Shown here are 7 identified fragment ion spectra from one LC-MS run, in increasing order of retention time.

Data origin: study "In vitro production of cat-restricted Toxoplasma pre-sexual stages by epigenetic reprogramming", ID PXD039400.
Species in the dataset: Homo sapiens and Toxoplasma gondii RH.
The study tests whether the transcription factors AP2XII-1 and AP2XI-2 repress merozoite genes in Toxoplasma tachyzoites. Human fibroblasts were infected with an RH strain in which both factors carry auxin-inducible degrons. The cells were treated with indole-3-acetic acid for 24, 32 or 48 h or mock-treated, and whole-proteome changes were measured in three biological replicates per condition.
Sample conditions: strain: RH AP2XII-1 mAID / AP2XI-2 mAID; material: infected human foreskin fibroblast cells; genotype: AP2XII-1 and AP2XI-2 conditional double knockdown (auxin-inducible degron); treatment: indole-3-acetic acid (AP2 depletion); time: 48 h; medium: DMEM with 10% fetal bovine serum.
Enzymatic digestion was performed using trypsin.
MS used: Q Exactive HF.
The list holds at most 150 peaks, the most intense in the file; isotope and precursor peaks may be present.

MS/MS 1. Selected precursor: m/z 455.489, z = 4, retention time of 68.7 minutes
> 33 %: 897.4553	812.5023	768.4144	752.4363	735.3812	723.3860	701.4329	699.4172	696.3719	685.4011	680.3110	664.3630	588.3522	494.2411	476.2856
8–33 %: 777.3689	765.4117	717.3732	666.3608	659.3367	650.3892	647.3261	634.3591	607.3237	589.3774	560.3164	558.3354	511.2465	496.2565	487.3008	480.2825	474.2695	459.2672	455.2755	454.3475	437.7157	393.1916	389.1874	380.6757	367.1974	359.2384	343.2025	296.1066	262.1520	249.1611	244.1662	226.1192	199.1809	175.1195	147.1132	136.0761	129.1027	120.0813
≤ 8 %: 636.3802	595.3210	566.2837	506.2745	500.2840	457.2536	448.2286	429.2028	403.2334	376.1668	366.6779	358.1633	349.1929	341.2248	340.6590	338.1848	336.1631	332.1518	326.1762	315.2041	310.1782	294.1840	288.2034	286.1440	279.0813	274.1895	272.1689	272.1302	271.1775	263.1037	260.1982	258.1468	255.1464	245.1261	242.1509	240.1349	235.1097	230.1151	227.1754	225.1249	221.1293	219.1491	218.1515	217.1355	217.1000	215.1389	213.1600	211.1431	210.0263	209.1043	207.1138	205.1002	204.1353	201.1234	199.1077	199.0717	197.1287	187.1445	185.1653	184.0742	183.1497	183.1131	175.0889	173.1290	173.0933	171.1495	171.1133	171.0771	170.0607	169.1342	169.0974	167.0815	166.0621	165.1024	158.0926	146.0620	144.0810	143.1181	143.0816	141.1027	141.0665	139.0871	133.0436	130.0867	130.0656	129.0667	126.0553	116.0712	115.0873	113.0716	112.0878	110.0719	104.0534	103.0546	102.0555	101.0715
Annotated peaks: y1 at 175.1195; y2 at 262.1520; y3 at 393.1916; y4 at 494.2411; y5 at 607.3237; y7 at 735.3812; b6 at 680.3110; b6^2+ at 340.6590; b7 at 777.3689; b7^2+ at 389.1874; b8^2+ at 437.7157; y1-17 at 158.0926; y2-17 at 245.1261; y3-17 at 376.1668; y6-17 at 647.3261; y7-18 at 717.3732; b2-18 at 226.1192; b6-17^2+ at 332.1518; b7-17^2+ at 380.6757; b8-17^2+ at 429.2028; internal-AGL at 242.1509; internal-PPLPA at 476.2856; imm Q at 101.0715; imm M at 104.0534; imm H at 110.0719; imm R-17 at 112.0878
Leading candidate: KDHQGNPPLPAGLTMSR
Confidence: high, 99%
Monoisotopic mass: 1817.9207 Da
Matched intensity: 25%
Cleavages seen: 9 of 16
Species: Toxoplasma gondii
Measured neutral mass: 1817.927 Da
Probably mixed in: LIGALEAHTNGLR [z=3] - b2 at 227.1754; y2 at 288.2034; y4 at 459.2672; y5 at 560.3164; y7 at 768.4144; y8 at 897.4553

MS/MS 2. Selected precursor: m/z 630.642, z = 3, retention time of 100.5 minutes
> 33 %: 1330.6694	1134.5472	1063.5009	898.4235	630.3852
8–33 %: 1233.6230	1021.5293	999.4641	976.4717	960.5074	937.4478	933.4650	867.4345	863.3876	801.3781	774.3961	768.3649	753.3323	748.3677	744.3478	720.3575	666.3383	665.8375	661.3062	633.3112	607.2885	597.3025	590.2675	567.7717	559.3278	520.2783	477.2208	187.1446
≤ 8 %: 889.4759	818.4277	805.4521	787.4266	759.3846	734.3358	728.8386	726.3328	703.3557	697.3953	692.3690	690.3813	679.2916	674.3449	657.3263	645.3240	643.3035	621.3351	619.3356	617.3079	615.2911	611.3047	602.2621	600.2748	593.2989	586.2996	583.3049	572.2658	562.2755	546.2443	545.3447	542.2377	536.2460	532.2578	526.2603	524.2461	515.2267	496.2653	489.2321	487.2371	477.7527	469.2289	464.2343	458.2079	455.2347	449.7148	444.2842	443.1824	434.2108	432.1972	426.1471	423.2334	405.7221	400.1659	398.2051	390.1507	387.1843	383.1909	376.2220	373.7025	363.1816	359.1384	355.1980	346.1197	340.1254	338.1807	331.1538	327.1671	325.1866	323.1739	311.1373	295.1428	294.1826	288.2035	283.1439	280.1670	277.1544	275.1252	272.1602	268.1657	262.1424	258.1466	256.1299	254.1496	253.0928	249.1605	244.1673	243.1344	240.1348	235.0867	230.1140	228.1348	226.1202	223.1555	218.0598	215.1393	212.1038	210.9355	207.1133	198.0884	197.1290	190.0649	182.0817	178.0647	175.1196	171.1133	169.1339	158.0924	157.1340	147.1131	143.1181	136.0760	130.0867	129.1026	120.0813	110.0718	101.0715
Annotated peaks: y1 at 147.1131; y2 at 262.1424; y3 at 363.1816; y4 at 464.2343; y5 at 611.3047; y6 at 748.3677; y7 at 863.3876; y8 at 976.4717; y9 at 1063.5009; y9^2+ at 532.2578; y10 at 1134.5472; y10^2+ at 567.7717; y11 at 1233.6230; y11^2+ at 617.3079; y12 at 1330.6694; y12^2+ at 665.8375; b2 at 215.1393; b3 at 272.1602; b4 at 432.1972; y1-18 at 129.1026; y1-17 at 130.0867; y5-18 at 593.2989; y12-17^2+ at 657.3263; y14-17^2+ at 801.3781; b2-18 at 197.1290; b3-18 at 254.1496; b5-18 at 542.2377; a2 at 187.1446; a3 at 244.1673; internal-LG-28 at 143.1181; internal-LG at 171.1133; internal-GC[+57.0215]-28 at 190.0649; internal-GC[+57.0215] at 218.0598; internal-QP at 226.1202; internal-VAS-18 at 240.1348; internal-DH at 253.0928; internal-VAS at 258.1466; internal-PVA at 268.1657; internal-QPV at 325.1866; internal-GC[+57.0215]Q at 346.1197; internal-PVAS at 355.1980; imm Q at 101.0715; imm H at 110.0718; imm F at 120.0813; y12^2+ isotope at 666.3383
Leading candidate: TLGC[+57.0215]QPVASLDHFTTDK
Confidence: high, 99%
Monoisotopic mass: 1888.8989 Da
Matched intensity: 42%
Cleavages seen: 15 of 16
Species: Toxoplasma gondii
Measured neutral mass: 1888.904 Da
Probably mixed in: ALSDHHIYLEGTLLKPNM[+15.9949]VTPGHAC[+57.0215]TQK [z=5] - y3 at 376.2220; b5 at 524.2461; y5 at 607.2885; b6 at 661.3062; y6 at 744.3478; b7 at 774.3961; y8 at 898.4235; b8 at 937.4478; y9 at 999.4641

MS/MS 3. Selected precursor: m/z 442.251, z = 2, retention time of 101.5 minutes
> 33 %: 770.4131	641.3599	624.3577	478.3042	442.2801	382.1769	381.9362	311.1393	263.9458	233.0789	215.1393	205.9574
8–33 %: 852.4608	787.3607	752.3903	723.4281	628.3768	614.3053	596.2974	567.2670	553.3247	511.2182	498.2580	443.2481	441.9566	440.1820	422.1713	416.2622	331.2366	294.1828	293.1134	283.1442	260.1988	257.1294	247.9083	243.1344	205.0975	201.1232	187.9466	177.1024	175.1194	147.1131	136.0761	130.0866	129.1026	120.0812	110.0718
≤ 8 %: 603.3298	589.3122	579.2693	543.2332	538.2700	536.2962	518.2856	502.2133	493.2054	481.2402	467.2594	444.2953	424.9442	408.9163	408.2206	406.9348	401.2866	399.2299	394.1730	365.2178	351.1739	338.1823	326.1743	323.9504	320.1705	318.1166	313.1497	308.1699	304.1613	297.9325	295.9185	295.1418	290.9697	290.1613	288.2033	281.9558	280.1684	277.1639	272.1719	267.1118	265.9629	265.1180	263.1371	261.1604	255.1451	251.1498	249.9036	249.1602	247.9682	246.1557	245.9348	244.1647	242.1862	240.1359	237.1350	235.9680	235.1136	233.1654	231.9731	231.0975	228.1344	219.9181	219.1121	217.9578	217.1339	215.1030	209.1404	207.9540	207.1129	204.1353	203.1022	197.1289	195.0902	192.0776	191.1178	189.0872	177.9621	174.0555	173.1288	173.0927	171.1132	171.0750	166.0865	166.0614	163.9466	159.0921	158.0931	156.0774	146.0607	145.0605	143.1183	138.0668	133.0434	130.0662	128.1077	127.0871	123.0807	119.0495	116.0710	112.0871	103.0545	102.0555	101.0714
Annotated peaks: y1 at 147.1131; y2 at 260.1988; y3 at 331.2366; y4 at 478.3042; y5 at 641.3599; y6 at 770.4131; b2 at 243.1344; y1-18 at 129.1026; y1-17 at 130.0866; y2-18 at 242.1862; y6-18 at 752.3903; a2 at 215.1393; internal-YFA at 382.1769; internal-EYF-18 at 422.1713; internal-EYF at 440.1820; internal-EYFA at 511.2182; imm E at 102.0555; imm F at 120.0812; imm Y at 136.0761
Leading candidate: LEYFALK
Confidence: high, 99%
Monoisotopic mass: 882.4851 Da
Matched intensity: 35%
Cleavages seen: 6 of 6
Species: Toxoplasma gondii
Measured neutral mass: 882.487 Da

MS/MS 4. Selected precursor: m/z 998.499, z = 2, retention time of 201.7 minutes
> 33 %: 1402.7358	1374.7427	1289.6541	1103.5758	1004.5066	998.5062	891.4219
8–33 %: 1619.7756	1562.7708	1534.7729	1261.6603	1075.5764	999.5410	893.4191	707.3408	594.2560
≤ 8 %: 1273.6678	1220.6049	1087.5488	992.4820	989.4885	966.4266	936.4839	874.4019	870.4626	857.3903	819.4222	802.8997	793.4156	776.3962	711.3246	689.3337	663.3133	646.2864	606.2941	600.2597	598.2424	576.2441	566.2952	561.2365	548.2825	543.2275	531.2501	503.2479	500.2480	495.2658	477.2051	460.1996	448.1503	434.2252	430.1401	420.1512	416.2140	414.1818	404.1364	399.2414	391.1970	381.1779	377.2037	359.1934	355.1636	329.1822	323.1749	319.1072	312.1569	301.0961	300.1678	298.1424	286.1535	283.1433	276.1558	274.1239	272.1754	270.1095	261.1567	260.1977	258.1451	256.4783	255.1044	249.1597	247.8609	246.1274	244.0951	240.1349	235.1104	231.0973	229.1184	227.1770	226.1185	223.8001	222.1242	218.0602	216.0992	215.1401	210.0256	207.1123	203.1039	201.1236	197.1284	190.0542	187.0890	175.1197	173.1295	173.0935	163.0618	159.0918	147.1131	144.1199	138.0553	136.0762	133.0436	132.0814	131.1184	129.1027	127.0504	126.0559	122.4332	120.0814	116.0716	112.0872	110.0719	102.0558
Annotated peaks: y1 at 147.1131; y2 at 276.1558; y3 at 377.2037; y4 at 434.2252; y5 at 594.2560; y6 at 707.3408; y7 at 893.4191; y8 at 992.4820; y10 at 1220.6049; b4 at 548.2825; b5 at 663.3133; b6 at 776.3962; b7 at 891.4219; b8 at 1004.5066; b9 at 1103.5758; b10 at 1289.6541; b11 at 1402.7358; b12 at 1562.7708; y1-18 at 129.1027; y2-18 at 258.1451; y3-18 at 359.1934; y4-18 at 416.2140; y5-18 at 576.2441; y6-18 at 689.3337; b5-17 at 646.2864; b7-17 at 874.4019; a2 at 249.1597; a9 at 1075.5764; a10 at 1261.6603; a11 at 1374.7427; a12 at 1534.7729; precursor-18^2+ at 989.4885; internal-ID-28 at 201.1236; internal-TE-28 at 203.1039; internal-C[+57.0215]G at 218.0602; internal-ID at 229.1184; internal-TE at 231.0973; internal-LC[+57.0215]-28 at 246.1274; internal-LC[+57.0215] at 274.1239; internal-VW at 286.1535; internal-C[+57.0215]GT-18 at 301.0961; internal-C[+57.0215]GT at 319.1072; internal-LVW at 399.2414; internal-C[+57.0215]GTE at 448.1503; internal-WLC[+57.0215] at 460.1996; internal-IDRD at 500.2480; imm E at 102.0558; imm R-17 at 112.0872; imm C(cam) at 133.0436; imm Y at 136.0762; imm W at 159.0918
Leading candidate: YIDRDLDLVWLC[+57.0215]GTEK
Confidence: high, 99%
Monoisotopic mass: 1994.9772 Da
Matched intensity: 79%
Cleavages seen: 12 of 15
Species: Toxoplasma gondii
Measured neutral mass: 1994.983 Da

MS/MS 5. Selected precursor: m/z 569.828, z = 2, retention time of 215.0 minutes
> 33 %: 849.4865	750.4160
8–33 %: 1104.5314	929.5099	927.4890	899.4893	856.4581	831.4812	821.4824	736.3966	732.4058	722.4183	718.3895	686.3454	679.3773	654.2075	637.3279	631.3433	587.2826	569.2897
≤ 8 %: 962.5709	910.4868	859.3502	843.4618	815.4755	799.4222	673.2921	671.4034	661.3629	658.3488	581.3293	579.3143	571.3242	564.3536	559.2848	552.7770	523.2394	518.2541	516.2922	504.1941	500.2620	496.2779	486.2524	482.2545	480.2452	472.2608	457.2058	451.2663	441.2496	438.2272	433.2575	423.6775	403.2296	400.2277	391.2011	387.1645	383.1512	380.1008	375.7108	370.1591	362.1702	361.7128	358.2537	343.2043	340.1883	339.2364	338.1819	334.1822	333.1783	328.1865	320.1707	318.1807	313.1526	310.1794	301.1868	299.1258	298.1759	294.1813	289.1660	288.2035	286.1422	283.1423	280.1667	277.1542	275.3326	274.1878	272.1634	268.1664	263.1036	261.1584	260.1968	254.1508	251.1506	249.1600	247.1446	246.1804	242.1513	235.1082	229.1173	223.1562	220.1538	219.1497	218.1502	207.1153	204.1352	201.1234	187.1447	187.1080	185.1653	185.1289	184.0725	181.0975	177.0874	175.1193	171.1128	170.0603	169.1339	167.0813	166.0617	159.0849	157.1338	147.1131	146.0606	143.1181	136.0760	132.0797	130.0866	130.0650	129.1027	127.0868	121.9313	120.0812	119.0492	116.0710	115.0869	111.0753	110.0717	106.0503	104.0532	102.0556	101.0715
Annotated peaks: y1 at 106.0503; y2 at 177.0874; b2 at 251.1506; b3 at 338.1819; b4 at 451.2663; b5 at 564.3536; b6 at 679.3773; b6^2+ at 340.1883; b7 at 750.4160; b7^2+ at 375.7108; b8 at 849.4865; b9 at 962.5709; y3-18 at 272.1634; b3-18 at 320.1707; b4-18 at 433.2575; b6-18 at 661.3629; b7-18 at 732.4058; b8-18 at 831.4812; a2 at 223.1562; a7 at 722.4183; internal-AV-28 at 143.1181; internal-LA-28 at 157.1338; internal-AV at 171.1128; internal-LA at 185.1289; internal-SL at 201.1234; internal-LD at 229.1173; internal-DAV at 286.1422; imm H at 110.0717; imm H isotope at 111.0753
Leading candidate: LHSLLDAVLAS
Confidence: high, 99%
Monoisotopic mass: 1137.6394 Da
Matched intensity: 44%
Cleavages seen: 9 of 10
Species: Toxoplasma gondii
Measured neutral mass: 1137.641 Da

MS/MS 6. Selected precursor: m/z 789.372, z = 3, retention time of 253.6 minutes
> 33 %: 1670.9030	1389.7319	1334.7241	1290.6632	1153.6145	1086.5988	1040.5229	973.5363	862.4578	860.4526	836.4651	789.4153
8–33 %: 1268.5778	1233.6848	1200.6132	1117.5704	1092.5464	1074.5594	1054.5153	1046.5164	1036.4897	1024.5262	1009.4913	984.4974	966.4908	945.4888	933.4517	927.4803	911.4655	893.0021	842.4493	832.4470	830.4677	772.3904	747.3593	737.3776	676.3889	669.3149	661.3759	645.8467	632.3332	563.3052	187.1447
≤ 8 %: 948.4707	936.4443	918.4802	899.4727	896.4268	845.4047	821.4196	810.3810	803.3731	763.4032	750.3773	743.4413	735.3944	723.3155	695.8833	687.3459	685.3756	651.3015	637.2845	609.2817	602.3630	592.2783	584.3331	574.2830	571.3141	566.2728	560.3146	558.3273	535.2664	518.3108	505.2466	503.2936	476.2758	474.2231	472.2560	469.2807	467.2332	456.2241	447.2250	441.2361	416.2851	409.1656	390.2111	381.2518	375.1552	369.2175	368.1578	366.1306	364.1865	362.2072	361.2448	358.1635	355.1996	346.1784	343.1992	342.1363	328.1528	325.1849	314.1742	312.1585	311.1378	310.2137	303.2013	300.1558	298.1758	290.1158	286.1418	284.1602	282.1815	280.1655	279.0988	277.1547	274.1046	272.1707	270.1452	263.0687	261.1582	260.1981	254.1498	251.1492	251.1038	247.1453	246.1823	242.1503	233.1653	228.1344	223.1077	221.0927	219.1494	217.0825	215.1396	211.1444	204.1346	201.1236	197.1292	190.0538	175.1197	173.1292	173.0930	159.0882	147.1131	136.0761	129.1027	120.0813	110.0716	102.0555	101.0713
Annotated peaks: y1 at 147.1131; y2 at 260.1981; y3 at 361.2448; y4 at 476.2758; y5 at 563.3052; y6 at 676.3889; y8 at 862.4578; y9 at 1009.4913; y9^2+ at 505.2466; b2 at 201.1236; b5 at 474.2231; b6 at 637.2845; b7 at 750.3773; y1-18 at 129.1027; y9-64 at 945.4888; y11-17 at 1268.5778; b3-18 at 254.1498; a2 at 173.1292; imm E at 102.0555; imm F at 120.0813; imm Y at 136.0761
Leading candidate: VTASDYLTTEEFM[+15.9949]DAISDTLK
Confidence: fairly high, 90%
Monoisotopic mass: 2365.0883 Da
Matched intensity: 12%
Cleavages seen: 12 of 20
Measured neutral mass: 2365.094 Da

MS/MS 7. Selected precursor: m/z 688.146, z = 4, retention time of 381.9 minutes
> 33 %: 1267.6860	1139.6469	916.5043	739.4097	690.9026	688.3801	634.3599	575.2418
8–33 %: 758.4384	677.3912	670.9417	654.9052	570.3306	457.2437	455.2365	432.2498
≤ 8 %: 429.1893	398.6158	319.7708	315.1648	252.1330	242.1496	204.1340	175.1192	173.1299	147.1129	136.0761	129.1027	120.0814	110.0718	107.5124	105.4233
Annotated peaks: y1 at 147.1129; y2 at 204.1340; y4 at 432.2498; y8 at 758.4384; y10 at 916.5043; b8^2+ at 457.2437; b10 at 1139.6469; b10^2+ at 570.3306; b11^2+ at 634.3599; b12^2+ at 690.9026; y1-18 at 129.1027; y3-18 at 315.1648; internal-LQ at 242.1496; imm H at 110.0718
Leading candidate: DTHLPLHVLLQLPATLASAGVAVVEGK
Confidence: fairly high, 90%
Monoisotopic mass: 2748.5538 Da
Matched intensity: 50%
Cleavages seen: 9 of 26
Species: Toxoplasma gondii
Measured neutral mass: 2748.555 Da